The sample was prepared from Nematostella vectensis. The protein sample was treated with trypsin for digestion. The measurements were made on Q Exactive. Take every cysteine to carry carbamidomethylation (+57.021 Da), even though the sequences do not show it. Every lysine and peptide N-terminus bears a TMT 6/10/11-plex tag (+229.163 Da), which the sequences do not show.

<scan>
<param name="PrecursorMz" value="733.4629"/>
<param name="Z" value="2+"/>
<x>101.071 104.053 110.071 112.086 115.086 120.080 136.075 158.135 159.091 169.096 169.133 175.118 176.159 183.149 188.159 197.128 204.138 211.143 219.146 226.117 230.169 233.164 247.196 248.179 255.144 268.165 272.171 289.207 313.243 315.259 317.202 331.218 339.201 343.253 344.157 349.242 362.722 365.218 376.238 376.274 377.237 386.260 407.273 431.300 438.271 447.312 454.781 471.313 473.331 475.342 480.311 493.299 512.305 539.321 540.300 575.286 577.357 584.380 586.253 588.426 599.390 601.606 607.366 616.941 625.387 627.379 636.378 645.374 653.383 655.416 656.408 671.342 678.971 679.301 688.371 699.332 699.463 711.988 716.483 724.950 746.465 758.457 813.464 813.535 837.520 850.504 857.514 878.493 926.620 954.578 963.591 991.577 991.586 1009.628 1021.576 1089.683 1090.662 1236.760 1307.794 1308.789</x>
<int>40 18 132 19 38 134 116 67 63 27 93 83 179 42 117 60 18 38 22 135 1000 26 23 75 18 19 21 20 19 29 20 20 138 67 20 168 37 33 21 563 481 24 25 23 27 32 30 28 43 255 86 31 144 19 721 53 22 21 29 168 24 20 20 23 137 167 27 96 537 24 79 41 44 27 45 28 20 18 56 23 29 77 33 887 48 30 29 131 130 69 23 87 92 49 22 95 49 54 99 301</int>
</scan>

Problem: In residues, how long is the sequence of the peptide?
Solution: Peptide length = 8 residues.

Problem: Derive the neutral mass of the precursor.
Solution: Mass (neutral) 1464.911 Da, computed as (m/z − 1.00728) × 2.

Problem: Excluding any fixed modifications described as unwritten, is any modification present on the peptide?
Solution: Nope.

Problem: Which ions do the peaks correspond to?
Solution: 376.274 y(1) +K | 475.342 y(2) +V | 588.426 y(3) +I | 716.483 y(4) +Q | 813.535 y(5) +P | 407.273 y(5)++ | 926.620 y(6) +L | 1089.683 y(7) +Y | 377.237 b(1) +F | 540.300 b(2) +Y | 653.383 b(3) +L | 878.493 b(5) +PQ | 991.577 b(6) +I | 699.463 y(4)-NH3 | 349.242 a(1) | 512.305 a(2) | 625.387 a(3) | 850.504 a(5) | 724.950 parent-NH3++ | 183.149 int. LP-CO | 211.143 int. LP | 226.117 int. PQ | 339.201 int. LPQ | 438.271 int. PQIV | 101.071 Q immonium | 120.080 F immonium | 136.075 Y immonium | 230.169 tag ion

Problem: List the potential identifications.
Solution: FYLPQIVK, 0.99

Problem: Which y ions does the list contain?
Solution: y1, y2, y3, y4, y5, y6 and y7.

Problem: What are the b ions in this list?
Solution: b1, b2, b3, b5 and b6.

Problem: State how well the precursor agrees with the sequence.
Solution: That is an error of +0.2 ppm, since the calculated m/z is 733.4628.

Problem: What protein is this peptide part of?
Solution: SAM domain-containing protein (NEMVEDRAFT_v1g202754, A7RVI0), residues 38 to 45.